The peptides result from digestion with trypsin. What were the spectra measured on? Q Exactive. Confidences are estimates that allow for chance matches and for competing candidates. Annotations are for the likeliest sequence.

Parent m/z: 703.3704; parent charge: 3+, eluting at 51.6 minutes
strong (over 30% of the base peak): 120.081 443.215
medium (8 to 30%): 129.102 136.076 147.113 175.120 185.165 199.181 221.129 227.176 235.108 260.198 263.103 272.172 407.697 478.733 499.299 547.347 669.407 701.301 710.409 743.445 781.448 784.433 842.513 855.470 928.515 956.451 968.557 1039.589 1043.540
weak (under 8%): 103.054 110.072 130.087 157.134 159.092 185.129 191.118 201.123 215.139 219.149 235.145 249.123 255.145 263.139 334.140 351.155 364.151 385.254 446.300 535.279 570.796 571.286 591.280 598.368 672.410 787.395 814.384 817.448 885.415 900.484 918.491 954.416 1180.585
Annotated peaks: 120.081: immonium F | 710.409: y6 | 136.076: immonium Y | 781.448: y7 | 199.181: a2 | 129.102: y1-18 | 1043.540: y9 | 547.347: y5 | 928.515: y8 | 260.198: y2 | 147.113: y1 | 227.176: b2 | 334.140: internal EGF | 446.300: y4 | 817.448: b7 | 1180.585: b10 | 364.151: internal TFD | 900.484: b8-18 | 130.087: y1-17 | 918.491: b8 | 215.139: y4-17^2
Best hit: LLKEEGFTFDFAYTSVLK - near certain
Modifications: none
Chemical formula: C101H150N20O29
Precursor mass error: +0.8 ppm
Bonds covered: 11 of 17
Observed mass: 2107.089 Da
Order not fixed by the main ion series: K3-F7, S15-V16